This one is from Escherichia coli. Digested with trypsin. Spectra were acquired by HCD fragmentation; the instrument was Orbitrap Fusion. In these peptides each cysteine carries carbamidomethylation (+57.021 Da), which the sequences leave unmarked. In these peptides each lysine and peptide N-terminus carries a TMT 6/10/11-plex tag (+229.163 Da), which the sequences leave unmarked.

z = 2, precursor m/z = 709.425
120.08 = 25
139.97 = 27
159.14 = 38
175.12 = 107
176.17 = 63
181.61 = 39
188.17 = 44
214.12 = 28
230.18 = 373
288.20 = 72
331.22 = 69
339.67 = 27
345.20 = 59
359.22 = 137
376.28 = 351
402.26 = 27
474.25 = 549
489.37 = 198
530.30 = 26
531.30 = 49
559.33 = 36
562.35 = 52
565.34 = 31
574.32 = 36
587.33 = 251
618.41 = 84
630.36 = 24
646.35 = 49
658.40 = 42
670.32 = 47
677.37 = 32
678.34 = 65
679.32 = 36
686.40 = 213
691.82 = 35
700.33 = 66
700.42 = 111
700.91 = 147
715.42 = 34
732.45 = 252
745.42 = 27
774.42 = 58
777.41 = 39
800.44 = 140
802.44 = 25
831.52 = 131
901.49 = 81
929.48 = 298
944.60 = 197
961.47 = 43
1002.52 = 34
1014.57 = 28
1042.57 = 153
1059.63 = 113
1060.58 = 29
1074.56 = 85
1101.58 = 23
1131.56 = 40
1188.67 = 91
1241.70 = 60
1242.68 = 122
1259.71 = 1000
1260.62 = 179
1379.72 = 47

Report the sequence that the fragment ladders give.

Precursor record: m/z 709.425 | charge 2+ | neutral mass 1416.835 Da.

From a start of water plus a proton (19.018), the y ions read from the C-terminal end:
y1 376.28: +357.26 = K(+229.16)
y2 489.37: +113.09 = L/I
y3 618.41: +129.04 = E
y4 732.45: +114.04 = N
y5 831.52: +99.07 = V
y6 944.60: +113.08 = L/I
y7 1059.63: +115.03 = D
The gap from the last y ion to the whole peptide (MH+) is 358.21, which corresponds to E with the terminal +229.16

The b series goes from the N-terminus, and its starting value is a proton (1.007):
b1 359.22: +358.21 = E with the terminal +229.16
b2 474.25: +115.03 = D
b3 587.33: +113.08 = L/I
b4 686.40: +99.07 = V
b5 800.44: +114.04 = N
b6 929.48: +129.04 = E
b7 1042.57: +113.09 = L/I
Mass difference, last b ion to MH+ minus H2O: 357.26 = K(+229.16)

The matched peptide is EDLVNEIK, calculated mass 1416.823 Da. The mass differences alone cannot distinguish L from I.

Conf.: 0.99
Ion assignments: 214.12 internal VN | 331.22 a(1) | 359.22 b(1) | 376.28 y(1) | 474.25 b(2) | 489.37 y(2) | 559.33 a(3) | 587.33 b(3) | 618.41 y(3) | 658.40 a(4) | 686.40 b(4) | 700.42 p-H2O²⁺ | 700.91 p-NH3²⁺ | 715.42 y(4)-NH3 | 732.45 y(4) | 800.44 b(5) | 831.52 y(5) | 901.49 a(6) | 929.48 b(6) | 944.60 y(6) | 1014.57 a(7) | 1042.57 b(7) | 1059.63 y(7)
Probable second peptide in the scan: SDVM[Oxidation]VVGFDGTPDGEK (3+), giving 531.30 b(3) | 562.35 y(3) | 677.37 y(4) | 678.34 b(4) | 774.42 y(5) | 777.41 b(5)